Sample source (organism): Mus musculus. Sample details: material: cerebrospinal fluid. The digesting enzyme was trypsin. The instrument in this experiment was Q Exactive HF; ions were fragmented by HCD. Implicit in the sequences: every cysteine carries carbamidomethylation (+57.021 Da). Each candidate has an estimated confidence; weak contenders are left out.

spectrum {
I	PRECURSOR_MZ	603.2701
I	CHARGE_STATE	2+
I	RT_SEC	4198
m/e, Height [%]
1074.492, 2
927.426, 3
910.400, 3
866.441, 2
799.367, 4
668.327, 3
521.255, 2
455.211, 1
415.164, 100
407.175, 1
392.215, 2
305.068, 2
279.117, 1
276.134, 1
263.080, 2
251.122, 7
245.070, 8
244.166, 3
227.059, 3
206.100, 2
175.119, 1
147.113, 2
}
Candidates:
1) MFQMFESSAK - confident
Molecular formula: C53H80N12O16S2 | Monoisotopic mass: 1204.5257 Da | Error: -0.0 ppm | Protein match: Inhibitor of carbonic anhydrase (Inhca, Q9DBD0) | Location: 639-648 | Organism: Mus musculus | Peptide ends: one end was not made by the enzyme
What each peak is:
mz,ion
147.113,y1+ +K
392.215,y4+ +SSA
521.255,y5+ +E
668.327,y6+ +F
799.367,y7+ +M
927.426,y8+ +Q
1074.492,y9+ +F
279.117,b2+ +MF
407.175,b3+ +Q
910.400,y8-NH3+
455.211,y8-H2O++
251.122,a2+